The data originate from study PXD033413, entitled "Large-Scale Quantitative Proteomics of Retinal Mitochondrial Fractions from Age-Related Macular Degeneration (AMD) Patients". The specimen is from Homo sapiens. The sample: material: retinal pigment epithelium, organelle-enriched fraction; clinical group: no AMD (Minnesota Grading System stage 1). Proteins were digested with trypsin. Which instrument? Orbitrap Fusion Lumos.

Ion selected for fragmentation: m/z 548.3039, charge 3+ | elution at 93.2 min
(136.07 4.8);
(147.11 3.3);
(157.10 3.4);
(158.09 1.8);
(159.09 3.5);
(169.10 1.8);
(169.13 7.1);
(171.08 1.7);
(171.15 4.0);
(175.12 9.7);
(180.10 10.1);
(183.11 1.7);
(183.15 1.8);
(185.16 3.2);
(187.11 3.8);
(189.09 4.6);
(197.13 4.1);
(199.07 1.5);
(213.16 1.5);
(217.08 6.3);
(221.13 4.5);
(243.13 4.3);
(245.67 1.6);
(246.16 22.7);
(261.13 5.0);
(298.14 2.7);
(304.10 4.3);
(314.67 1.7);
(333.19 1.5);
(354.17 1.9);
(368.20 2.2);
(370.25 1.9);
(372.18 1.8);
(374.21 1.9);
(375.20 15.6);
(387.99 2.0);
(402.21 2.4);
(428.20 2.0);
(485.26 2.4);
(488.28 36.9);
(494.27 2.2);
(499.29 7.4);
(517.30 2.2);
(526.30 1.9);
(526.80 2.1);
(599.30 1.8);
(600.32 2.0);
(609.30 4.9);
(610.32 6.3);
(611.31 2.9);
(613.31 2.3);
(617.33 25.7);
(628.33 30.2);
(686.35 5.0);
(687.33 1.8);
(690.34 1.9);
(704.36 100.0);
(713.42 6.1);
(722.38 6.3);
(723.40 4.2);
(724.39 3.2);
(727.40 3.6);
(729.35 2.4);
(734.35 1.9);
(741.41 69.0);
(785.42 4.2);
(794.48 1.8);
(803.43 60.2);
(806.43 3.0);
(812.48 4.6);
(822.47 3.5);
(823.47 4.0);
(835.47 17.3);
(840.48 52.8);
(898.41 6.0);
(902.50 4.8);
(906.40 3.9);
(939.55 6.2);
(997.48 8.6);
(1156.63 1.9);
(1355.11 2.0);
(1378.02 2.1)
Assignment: KQELELVVSELEAR
Chance of being right: 99%
Other possibilities: nothing close
Elemental formula: C71H123N19O25 | Precursor error: -2.4 ppm | Explained intensity: 76% | Backbone bonds with an ion: 10 of 13 | Protein: Myosin-14 (MYH14, Q7Z406) | Residues: 934-947 | Taxon: Homo sapiens | Neutral mass: 1641.890 Da
Peak annotations: 158.09 -> y1-NH3, 169.10 -> internal VS-H2O, 175.12 -> y1, 185.16 -> internal LV-CO, 187.11 -> internal VS, 189.09 -> internal SE-CO, 199.07 -> internal SE-H2O, 213.16 -> internal LV, 217.08 -> internal SE, 243.13 -> internal EL, 246.16 -> y2, 314.67 -> b5++, 354.17 -> internal ELE-H2O, 368.20 -> b3-H2O, 372.18 -> internal ELE, 375.20 -> y3, 402.21 -> y7++, 485.26 -> internal ELEL, 488.28 -> y4, 499.29 -> b4, 610.32 -> b5-H2O, 611.31 -> b5-NH3, 617.33 -> y5, 628.33 -> b5, 686.35 -> y6-H2O, 687.33 -> y6-NH3, 704.36 -> y6, 713.42 -> a6, 723.40 -> b6-H2O, 724.39 -> b6-NH3, 741.41 -> b6, 785.42 -> y7-H2O, 803.43 -> y7, 822.47 -> b7-H2O, 840.48 -> b7, 902.50 -> y8, 939.55 -> b8